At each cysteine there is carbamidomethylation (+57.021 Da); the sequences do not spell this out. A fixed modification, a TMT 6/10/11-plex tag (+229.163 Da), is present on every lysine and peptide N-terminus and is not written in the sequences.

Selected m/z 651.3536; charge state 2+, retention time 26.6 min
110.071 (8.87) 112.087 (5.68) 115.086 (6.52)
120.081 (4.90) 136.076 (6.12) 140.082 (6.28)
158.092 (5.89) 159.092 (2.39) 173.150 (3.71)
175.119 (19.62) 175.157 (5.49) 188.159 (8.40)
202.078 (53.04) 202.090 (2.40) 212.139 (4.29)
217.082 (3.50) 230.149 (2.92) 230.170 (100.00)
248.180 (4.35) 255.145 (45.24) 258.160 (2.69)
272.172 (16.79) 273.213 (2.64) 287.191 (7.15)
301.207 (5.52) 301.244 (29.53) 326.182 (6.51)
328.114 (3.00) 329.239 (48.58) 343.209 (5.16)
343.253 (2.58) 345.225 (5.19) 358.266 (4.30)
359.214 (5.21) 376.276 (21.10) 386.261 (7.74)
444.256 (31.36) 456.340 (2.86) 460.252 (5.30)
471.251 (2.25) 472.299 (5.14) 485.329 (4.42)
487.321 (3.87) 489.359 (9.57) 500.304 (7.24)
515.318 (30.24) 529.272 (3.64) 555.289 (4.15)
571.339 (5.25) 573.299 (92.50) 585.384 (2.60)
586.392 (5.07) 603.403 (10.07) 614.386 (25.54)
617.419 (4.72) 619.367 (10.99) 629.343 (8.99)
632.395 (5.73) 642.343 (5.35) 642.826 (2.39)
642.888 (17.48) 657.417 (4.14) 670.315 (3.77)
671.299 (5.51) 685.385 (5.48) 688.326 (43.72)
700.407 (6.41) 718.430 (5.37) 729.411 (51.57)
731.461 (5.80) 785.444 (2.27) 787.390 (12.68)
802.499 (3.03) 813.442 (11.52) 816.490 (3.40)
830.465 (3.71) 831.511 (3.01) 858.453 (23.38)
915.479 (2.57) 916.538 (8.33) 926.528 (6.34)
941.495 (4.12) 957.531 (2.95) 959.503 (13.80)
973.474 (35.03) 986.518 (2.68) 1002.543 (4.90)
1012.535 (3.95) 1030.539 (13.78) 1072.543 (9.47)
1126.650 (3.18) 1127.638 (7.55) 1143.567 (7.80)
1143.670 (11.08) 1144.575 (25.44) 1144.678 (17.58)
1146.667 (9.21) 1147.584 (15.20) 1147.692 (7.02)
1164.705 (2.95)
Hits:
1) VWVN[Deamidated]ETAPR | almost certain, 99%
Chemical formula: C56[13C]4H93N14[15N]O17; Share of listed intensity explained: 59%; Measured neutral mass: 1300.693 Da; Residues the ladder does not order: none
Peak annotations:
y1	175.119
y2	272.172
y3	343.209
y4	444.256
y5	573.299
y6	688.326
y7	787.390
y8	973.474
b1	329.239
b2	515.318
b3	614.386
b4	729.411
b5	858.453
b6	959.503
b7	1030.539
y1-NH3	158.092
y2-NH3	255.145
y3-NH3	326.182
y5-H2O	555.289
y6-H2O	670.315
y6-NH3	671.299
b6-H2O	941.495
b7-H2O	1012.535
a1	301.244
a2	487.321
a3	586.392
a5	830.465
a7	1002.543
immonium R-NH3	112.087
immonium W	159.092
cleaved tag	230.170

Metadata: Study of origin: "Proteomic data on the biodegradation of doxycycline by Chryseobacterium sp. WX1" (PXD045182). Species of origin: Chryseobacterium sp. P567. Recorded for this sample: strain: WX1; material: cells; time: 24 h; medium: doxycycline degradation medium. The digesting enzyme was trypsin. Spectra from Orbitrap Exploris 480, fragmentation method HCD.